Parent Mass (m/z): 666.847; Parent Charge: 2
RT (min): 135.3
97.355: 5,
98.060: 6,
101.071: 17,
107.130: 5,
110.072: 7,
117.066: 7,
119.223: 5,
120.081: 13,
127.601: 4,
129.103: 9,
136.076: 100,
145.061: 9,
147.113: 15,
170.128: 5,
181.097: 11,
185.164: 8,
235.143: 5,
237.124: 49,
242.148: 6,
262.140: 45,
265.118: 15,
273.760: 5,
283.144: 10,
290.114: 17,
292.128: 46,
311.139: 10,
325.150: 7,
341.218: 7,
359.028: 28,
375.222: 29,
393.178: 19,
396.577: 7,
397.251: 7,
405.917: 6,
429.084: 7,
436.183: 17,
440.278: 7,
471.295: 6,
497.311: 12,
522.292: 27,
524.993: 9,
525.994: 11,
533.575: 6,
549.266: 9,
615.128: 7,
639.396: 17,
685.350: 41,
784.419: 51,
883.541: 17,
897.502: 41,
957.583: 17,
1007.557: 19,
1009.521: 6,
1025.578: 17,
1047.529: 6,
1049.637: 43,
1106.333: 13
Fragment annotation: 147.113 is y1 +K, 262.140 is y2 +D, 375.222 is y3 +L, 522.292 is y4 +F, 685.350 is y5 +Y, 784.419 is y6 +V, 897.502 is y7 +L, 1025.578 is y8 +Q, 145.061 is b1 +[+43.0058]-T, 436.183 is b3 +YQ, 549.266 is b4 +L, 129.103 is y1-H2O, 1007.557 is y8-H2O, 290.114 is b2-H2O, 117.066 is a1, 242.148 is QL internal, 283.144 is YF-CO internal, 292.128 is YQ internal, 311.139 is YF internal, 341.218 is QLV internal, 101.071 is immonium Q, 120.081 is immonium F, 136.076 is immonium Y
Potential peptides:
#1 [+43.0058]-TYQLVYFLDK	0.90
PTMs: carbamylation on the N-terminus
Formula: C64H93N13O18
Explained intensity: 59%
Backbone bonds with an ion: 9 of 9
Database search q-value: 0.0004
Taxon: Rattus norvegicus
Measured neutral mass: 1331.679 Da
Order taken from the database: none

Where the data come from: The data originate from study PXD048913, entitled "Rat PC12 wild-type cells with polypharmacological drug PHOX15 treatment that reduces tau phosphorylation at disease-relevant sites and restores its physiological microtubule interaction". The sample was sourced from Rattus norvegicus. Cleaved with trypsin. Instrument | Q Exactive.